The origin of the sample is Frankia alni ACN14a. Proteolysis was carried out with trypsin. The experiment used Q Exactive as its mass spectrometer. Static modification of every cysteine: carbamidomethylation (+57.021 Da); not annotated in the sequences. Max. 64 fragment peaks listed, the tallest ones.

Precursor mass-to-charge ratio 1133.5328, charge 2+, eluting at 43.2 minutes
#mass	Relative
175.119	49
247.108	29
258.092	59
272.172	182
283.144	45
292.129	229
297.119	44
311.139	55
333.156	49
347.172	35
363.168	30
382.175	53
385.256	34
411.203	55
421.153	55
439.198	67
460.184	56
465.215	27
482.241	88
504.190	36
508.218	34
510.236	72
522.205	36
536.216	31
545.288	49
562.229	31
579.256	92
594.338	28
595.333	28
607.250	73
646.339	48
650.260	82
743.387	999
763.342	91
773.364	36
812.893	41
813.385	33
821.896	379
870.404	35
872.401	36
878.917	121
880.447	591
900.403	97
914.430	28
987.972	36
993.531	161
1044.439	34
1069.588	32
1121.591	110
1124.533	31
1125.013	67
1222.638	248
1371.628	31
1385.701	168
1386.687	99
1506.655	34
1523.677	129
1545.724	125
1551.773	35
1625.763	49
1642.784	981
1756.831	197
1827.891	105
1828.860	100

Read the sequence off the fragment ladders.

The precursor's neutral mass is 2265.051 Da, given m/z 1133.5328 and charge 2+.

y ladder as read from the C-terminus, with water plus a proton (19.018) as the base:
y1 175.119: +156.101 = R
y2 272.172: +97.053 = P
y3 385.256: +113.084 = L/I
y4 545.288: +160.032 = C(+57.02)
y5 646.339: +101.051 = T
y6 743.387: +97.048 = P
y7 880.447: +137.060 = H
y8 993.531: +113.084 = L/I
y9 1121.591: +128.060 = Q
y10 1222.638: +101.047 = T
y11 1385.701: +163.063 = Y
y12 1545.724: +160.023 = C(+57.02)
y13 1642.784: +97.060 = P
y14 1756.831: +114.047 = N
From: last y ion; to: whole peptide (MH+); difference: 509.23 = a gap (residues unknown)

The b ladder begins at 1.007 (a proton) and is read from the N-terminus:
b? 292.129: +291.122 = a gap that could be Q + Y
b? 439.198: +147.069 = F
b? 510.236: +71.038 = A
b? 1523.677: +1013.441 = a gap (residues unknown)

These singly charged ions give only part of the sequence: [gap 291.122]FANPCYTQLHPTCLPR. Read L as L or I.

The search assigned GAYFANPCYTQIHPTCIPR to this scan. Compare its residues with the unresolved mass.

291.122 Da is GAY, whose residues add up to 291.122.
The peptide's calculated mass is 2265.046 Da.

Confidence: 99%
Fragment annotation:
* 175.119 = y1
* 258.092 = internal PC
* 272.172 = y2
* 283.144 = internal YF-CO
* 292.129 = b3
* 311.139 = internal YF
* 333.156 = internal FAN
* 382.175 = internal AYF
* 385.256 = y3
* 411.203 = a4
* 421.153 = internal PCY
* 439.198 = b4
* 482.241 = a5
* 510.236 = b5
* 522.205 = internal PCYT
* 545.288 = y4
* 607.250 = b6-NH3
* 646.339 = y5
* 650.260 = internal PCYTQ
* 743.387 = y6
* 763.342 = internal PCYTQI
* 773.364 = y12++
* 812.893 = y13-H2O++
* 813.385 = y13-NH3++
* 821.896 = y13++
* 870.404 = y14-NH3++
* 878.917 = y14++
* 880.447 = y7
* 914.430 = y15++
* 987.972 = y16++
* 993.531 = y8
* 1121.591 = y9
* 1124.533 = precursor-H2O++
* 1125.013 = precursor-NH3++
* 1222.638 = y10
* 1385.701 = y11
* 1506.655 = b13-NH3
* 1523.677 = b13
* 1545.724 = y12
* 1625.763 = y13-NH3
* 1642.784 = y13
* 1756.831 = y14